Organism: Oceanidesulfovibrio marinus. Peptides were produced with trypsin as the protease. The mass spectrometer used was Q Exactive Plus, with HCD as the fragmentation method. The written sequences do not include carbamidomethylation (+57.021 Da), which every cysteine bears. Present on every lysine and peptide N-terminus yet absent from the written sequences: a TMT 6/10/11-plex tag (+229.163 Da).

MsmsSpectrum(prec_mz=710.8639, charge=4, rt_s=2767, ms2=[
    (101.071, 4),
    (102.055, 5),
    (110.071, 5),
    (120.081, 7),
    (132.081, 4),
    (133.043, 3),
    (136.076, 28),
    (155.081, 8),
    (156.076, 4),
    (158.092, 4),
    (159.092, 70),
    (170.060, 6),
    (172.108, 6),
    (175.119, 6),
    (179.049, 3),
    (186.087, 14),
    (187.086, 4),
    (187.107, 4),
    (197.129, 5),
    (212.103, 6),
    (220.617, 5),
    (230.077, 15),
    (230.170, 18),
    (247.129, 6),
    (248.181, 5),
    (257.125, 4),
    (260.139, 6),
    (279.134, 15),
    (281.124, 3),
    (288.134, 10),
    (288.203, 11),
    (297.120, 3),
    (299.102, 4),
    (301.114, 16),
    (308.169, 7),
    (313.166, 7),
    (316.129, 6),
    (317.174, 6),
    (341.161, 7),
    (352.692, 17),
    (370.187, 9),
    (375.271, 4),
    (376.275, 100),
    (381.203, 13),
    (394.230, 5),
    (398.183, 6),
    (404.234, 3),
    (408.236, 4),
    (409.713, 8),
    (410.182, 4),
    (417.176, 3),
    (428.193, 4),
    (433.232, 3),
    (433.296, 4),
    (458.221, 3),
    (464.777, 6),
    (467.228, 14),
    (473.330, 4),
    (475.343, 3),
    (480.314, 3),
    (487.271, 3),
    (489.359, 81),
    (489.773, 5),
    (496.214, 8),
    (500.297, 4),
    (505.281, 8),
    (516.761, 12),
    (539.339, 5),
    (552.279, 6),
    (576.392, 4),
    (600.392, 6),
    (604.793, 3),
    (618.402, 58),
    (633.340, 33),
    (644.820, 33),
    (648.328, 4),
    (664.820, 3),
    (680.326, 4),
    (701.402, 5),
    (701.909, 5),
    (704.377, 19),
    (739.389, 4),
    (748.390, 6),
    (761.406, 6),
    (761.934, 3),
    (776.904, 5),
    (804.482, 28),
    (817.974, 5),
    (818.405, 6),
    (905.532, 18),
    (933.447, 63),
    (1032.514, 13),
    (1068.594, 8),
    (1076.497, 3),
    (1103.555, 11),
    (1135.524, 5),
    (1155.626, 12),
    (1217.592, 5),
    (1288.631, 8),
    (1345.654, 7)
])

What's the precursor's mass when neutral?
2839.426 Da, i.e. (m/z − 1.00728) × 4.

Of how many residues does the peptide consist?
Peptide length = 23 residues.

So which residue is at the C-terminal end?
Lysine (K)

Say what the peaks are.
376.275 = y1 +K, 489.359 = y2 +I, 618.402 = y3 +E, 804.482 = y4 +W, 905.532 = y5 +T, 1068.594 = y6 +Y, 1155.626 = y7 +S, 748.390 = y10^2 +PGW, 776.904 = y11^2 +G, 404.234 = b2 +SS, 505.281 = b3 +T, 633.340 = b4 +Q, 704.377 = b5 +A, 761.406 = b6 +G, 933.447 = b8 +GD, 1032.514 = b9 +V, 1103.555 = b10 +A, 1217.592 = b11 +N, 1288.631 = b12 +A, 1345.654 = b13 +G, 600.392 = y3-18, 394.230 = y4-17^2, 739.389 = y10-18^2, 487.271 = b3-18, 155.081 = GP internal, 158.092 = AN-28 internal, 186.087 = AN internal, 212.103 = GPG internal, 230.077 = GGD internal, 257.125 = QAG internal, 260.139 = TW-28 internal, 288.134 = TW internal, 301.114 = AGGD internal, 316.129 = WE internal, 341.161 = PGW internal, 398.183 = GPGW internal, 417.176 = TWE internal, 428.193 = PGWS internal, 101.071 = Imm-Q, 102.055 = Imm-E, 136.076 = Imm-Y, 159.092 = Imm-W, 230.170 = tag ion

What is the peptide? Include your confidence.
SSTQAGGDVANAGPGWSYTWEIK (0.99)